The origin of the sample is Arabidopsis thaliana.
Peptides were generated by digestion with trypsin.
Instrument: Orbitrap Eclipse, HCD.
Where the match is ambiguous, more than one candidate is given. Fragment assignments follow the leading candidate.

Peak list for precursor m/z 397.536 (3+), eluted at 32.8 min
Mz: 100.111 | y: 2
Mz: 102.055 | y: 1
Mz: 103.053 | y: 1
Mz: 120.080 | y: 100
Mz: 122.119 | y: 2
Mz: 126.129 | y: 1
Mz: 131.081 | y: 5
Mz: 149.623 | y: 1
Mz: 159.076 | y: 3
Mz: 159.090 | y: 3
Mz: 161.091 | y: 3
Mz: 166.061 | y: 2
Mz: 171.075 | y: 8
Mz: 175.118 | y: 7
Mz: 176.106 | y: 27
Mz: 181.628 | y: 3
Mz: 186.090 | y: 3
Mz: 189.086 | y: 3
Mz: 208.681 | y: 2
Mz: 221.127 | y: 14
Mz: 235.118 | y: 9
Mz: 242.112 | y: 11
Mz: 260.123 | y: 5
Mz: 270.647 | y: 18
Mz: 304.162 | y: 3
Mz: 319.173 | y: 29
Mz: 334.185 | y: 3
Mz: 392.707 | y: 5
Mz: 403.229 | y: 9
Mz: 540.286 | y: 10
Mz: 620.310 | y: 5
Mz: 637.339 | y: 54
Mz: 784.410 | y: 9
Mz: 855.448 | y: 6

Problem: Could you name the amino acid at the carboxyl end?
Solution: R, arginine.

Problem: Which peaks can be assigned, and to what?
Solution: 120.080 -> immonium F; 637.339 -> y_5; 319.173 -> y_5(2+); 270.647 -> y_4(2+); 221.127 -> a_2; 242.112 -> internal-TSA-18; 540.286 -> y_4; 235.118 -> internal-PH; 403.229 -> y_3; 784.410 -> y_6; 171.075 -> internal-TS-18; 175.118 -> y_1; 855.448 -> y_7; 620.310 -> y_5-17; 131.081 -> internal-SA-28; 260.123 -> internal-TSA; 392.707 -> y_6(2+); 159.076 -> internal-SA; 189.086 -> internal-TS; 161.091 -> internal-TS-28; 304.162 -> y_2; 334.185 -> internal-PHV; 102.055 -> immonium E

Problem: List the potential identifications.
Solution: FTSAFPHVER [confident]

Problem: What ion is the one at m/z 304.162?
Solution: m/z 304.162 is due to y_2, that is, the last 2 residues (ER), charge 1+.

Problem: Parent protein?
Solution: Probable elongation factor 1-gamma 2 (At1g57720, Q9FVT2), residues 179 to 188; number of other genes with the same peptide: 2.